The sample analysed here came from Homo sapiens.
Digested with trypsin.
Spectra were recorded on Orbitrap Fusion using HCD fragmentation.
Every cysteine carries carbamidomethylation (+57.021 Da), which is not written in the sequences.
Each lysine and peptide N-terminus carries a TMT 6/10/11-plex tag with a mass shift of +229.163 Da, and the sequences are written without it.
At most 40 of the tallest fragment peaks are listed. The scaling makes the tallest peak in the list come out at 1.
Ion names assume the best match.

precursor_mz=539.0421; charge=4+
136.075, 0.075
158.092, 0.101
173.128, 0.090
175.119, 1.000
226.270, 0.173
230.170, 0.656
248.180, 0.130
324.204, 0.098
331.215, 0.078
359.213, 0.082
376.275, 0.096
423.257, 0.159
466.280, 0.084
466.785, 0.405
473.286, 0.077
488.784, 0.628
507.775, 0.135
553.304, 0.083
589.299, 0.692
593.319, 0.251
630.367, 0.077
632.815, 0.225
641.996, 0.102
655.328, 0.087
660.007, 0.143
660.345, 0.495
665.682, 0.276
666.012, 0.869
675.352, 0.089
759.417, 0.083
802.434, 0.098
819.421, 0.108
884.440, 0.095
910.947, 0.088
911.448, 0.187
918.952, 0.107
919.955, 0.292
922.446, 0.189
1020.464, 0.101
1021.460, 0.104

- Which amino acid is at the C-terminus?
  R, that is, arginine.

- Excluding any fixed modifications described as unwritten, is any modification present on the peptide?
  None.

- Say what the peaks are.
  158.092 = y1-NH3; 175.119 = y1; 230.170 = tag ion; 324.204 = y3++; 331.215 = a1; 359.213 = b1; 423.257 = b3++; 488.784 = y6++; 589.299 = b6++; 632.815 = b7++; 660.345 = b11+++; 759.417 = y4-NH3

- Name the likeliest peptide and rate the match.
  1. EKECGDSLEKDR (very strong)